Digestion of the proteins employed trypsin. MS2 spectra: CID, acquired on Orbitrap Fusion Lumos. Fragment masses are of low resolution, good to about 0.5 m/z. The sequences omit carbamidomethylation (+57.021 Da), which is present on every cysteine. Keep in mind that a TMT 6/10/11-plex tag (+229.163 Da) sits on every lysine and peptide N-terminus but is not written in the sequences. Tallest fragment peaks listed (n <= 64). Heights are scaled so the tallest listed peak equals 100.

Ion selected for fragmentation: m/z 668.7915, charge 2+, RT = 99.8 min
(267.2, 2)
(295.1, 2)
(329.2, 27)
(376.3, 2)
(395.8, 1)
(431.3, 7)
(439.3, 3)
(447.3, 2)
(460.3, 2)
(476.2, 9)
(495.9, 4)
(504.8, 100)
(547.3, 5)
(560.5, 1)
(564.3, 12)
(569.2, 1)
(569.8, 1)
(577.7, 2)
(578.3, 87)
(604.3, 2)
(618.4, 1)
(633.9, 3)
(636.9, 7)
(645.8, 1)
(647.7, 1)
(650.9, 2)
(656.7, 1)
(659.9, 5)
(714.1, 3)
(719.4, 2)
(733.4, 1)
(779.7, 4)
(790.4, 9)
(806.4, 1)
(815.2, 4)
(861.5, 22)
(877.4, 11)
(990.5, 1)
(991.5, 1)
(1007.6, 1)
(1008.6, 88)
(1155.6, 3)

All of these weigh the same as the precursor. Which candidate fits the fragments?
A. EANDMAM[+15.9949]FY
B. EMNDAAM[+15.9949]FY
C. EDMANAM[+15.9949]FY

B, namely EMNDAAM[+15.9949]FY.

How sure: 0.99
Fragment assignments: 329.2 (y(2)), 476.2 (y(3)), 547.3 (y(4)), 659.9 (p-H2O(2+)), 719.4 (b(4)), 790.4 (b(5)), 861.5 (b(6)), 990.5 (b(7)-H2O), 1008.6 (b(7)), 1155.6 (b(8))